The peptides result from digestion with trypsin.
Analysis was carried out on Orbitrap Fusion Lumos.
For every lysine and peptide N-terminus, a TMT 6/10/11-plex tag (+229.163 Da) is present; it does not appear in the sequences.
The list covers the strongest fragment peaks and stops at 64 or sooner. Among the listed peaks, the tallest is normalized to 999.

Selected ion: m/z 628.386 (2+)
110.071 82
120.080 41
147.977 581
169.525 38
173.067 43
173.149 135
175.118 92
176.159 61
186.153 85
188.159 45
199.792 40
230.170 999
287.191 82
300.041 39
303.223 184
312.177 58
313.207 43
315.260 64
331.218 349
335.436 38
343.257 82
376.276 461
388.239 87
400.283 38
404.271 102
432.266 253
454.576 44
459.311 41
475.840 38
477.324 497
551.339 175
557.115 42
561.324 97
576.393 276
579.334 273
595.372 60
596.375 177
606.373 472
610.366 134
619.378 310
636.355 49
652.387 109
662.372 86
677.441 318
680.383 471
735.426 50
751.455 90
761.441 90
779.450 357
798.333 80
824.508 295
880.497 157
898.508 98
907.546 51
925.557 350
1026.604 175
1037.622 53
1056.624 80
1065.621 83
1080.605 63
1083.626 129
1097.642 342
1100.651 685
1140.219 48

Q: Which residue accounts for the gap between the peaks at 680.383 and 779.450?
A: The gap is 99.067, which matches valine (V), residue mass 99.068.

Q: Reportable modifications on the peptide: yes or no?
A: None.

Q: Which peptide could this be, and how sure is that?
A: TTFTVTK [confident]

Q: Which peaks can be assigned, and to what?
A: 120.080: imm. F, 230.170: tag ion, 303.223: a1, 331.218: b1, 376.276: y1, 404.271: a2, 432.266: b2, 459.311: y2-18, 477.324: y2, 551.339: a3, 561.324: b3-18, 576.393: y3, 579.334: b3, 619.378: p-18^2, 652.387: a4, 662.372: b4-18, 677.441: y4, 680.383: b4, 751.455: a5, 761.441: b5-18, 779.450: b5, 824.508: y5, 880.497: b6, 907.546: y6-18, 925.557: y6